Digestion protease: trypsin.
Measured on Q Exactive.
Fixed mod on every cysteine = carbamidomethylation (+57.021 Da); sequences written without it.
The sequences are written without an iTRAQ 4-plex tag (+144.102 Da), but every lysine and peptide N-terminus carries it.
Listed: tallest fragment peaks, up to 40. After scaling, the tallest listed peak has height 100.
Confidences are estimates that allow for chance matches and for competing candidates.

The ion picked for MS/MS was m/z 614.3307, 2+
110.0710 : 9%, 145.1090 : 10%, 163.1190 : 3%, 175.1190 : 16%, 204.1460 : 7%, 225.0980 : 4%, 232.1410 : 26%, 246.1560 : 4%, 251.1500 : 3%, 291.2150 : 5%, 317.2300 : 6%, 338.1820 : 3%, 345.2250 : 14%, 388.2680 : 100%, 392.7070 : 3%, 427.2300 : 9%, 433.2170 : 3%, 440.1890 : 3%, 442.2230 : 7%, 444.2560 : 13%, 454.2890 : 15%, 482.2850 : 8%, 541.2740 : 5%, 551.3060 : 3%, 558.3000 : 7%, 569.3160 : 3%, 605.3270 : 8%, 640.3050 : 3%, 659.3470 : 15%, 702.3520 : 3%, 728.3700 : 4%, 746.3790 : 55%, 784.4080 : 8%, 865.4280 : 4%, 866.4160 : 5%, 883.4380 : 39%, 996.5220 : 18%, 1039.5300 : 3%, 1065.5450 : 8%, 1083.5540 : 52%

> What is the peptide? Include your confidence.
SLHSTNPTAR
Assignment confidence: 99%

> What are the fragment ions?
746.3790  y7
883.4380  y8
232.1410  b1
996.5220  y9
175.1190  y1
659.3470  y6
454.2890  a3
345.2250  b2
444.2560  y4
145.1090  cleaved tag
110.0710  imm H
427.2300  y4-NH3
482.2850  b3
605.3270  p-H2O(2+)
784.4080  b6
204.1460  a1
442.2230  y8(2+)
558.3000  y5
317.2300  a2
541.2740  y5-NH3
866.4160  y8-NH3
225.0980  internal HS
728.3700  y7-H2O
865.4280  y8-H2O
246.1560  y2
392.7070  b6(2+)
433.2170  y8-H2O(2+)
440.1890  internal HSTN
251.1500  internal LH
569.3160  b4
551.3060  b4-H2O
338.1820  internal LHS

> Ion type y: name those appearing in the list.
y1, y2, y4, y5, y6, y7, y8 and y9.

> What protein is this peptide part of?
Protein MENT (Ment, Q569E4), residues 50 to 59 (other genes whose proteins hold it: 1).

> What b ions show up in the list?
b1, b2, b3, b4 and b6.